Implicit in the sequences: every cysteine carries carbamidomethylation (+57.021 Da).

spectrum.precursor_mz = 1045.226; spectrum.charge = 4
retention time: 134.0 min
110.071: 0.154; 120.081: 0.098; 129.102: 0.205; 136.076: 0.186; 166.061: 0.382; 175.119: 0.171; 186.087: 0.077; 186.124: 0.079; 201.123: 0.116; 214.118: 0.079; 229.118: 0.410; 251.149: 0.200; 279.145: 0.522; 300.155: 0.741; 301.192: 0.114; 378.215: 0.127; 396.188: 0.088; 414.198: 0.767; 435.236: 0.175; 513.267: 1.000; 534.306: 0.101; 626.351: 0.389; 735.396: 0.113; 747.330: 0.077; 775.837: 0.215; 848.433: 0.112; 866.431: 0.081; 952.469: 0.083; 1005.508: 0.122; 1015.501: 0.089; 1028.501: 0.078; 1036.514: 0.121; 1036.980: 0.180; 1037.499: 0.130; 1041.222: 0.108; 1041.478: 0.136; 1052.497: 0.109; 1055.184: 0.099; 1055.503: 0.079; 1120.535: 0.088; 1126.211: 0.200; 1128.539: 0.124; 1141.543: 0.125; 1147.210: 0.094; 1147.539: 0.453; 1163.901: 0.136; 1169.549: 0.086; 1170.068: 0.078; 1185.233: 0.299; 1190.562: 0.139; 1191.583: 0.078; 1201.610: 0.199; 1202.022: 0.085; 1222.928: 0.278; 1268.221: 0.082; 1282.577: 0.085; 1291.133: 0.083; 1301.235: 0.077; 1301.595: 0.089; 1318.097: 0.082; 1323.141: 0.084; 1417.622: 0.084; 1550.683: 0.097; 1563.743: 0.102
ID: (+27.99)-HLVGVCYTEEEAKALAEEVEVQDGPNDDGEMFMRPGK
Est. probability: 40%
Could also be: none close
Measured neutral mass: 4176.875 Da
Ion assignments:
  110.071 imm(H)
  120.081 imm(F)
  129.102 y1-H2O
  136.076 imm(Y)
  166.061 b1
  186.124 y2-H2O
  251.149 a2
  279.145 b2
  301.192 y3
  378.215 b3
  435.236 b4
  534.306 b5
  735.396 y6
  747.330 y13++
  775.837 y14++
  866.431 y7
  1052.497 y9
  1282.577 y11
  1550.683 y14

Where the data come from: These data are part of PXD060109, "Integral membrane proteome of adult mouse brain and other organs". The sample derives from Mus musculus. Sample details: genotype: wild type; material: heart; extract: integral membrane fraction (carbonate-extracted); time: adult. Enzyme: trypsin.